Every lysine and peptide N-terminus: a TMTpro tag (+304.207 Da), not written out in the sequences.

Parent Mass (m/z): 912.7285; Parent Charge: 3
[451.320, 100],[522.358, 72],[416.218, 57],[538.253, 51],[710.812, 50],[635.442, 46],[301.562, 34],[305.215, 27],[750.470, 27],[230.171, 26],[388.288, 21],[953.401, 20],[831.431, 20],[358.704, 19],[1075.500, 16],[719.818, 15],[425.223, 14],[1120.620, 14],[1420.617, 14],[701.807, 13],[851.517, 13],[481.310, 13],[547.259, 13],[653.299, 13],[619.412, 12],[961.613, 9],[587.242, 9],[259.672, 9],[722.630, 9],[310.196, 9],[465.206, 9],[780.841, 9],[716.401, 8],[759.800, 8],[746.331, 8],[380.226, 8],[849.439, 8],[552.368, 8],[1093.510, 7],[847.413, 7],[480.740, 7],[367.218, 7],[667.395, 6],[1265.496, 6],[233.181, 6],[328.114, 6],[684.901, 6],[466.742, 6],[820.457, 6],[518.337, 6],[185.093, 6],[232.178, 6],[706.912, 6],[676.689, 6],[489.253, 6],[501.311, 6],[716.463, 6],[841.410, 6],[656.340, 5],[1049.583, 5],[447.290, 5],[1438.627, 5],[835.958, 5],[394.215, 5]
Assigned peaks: 259.672 = b2++; 305.215 = whole tag; 358.704 = b4-H3PO4++; 416.218 = b5-H3PO4++; 451.320 = y1; 465.206 = b5++; 480.740 = b6-H3PO4++; 501.311 = b2-NH3; 518.337 = b2; 522.358 = y2; 538.253 = b7-H3PO4++; 587.242 = b7++; 635.442 = y3; 653.299 = b9-H3PO4++; 710.812 = b10-H3PO4++; 716.401 = b4-H3PO4; 746.331 = b11-H3PO4++; 750.470 = y4; 759.800 = b10++; 831.431 = b5-H3PO4; 851.517 = y5; 953.401 = y14-NH3++; 1049.583 = y7-H3PO4; 1075.500 = b7-H3PO4; 1120.620 = y8-H3PO4; 1420.617 = b10-H3PO4
Peptide matches:
  GRES(+79.97)DEDTEDAS(+79.97)ETDLAK (95%)
Mods: phosphorylation on S4 and phosphorylation on S12; Mass error: -2.6 ppm; Share of listed intensity explained: 64%; Bond coverage: 9 of 17

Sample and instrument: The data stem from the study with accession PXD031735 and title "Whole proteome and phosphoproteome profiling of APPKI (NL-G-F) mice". Derived from Mus musculus. Experimental condition: material: brain. The enzyme used for digestion was trypsin. Data were collected with HCD fragmentation on Q Exactive HF.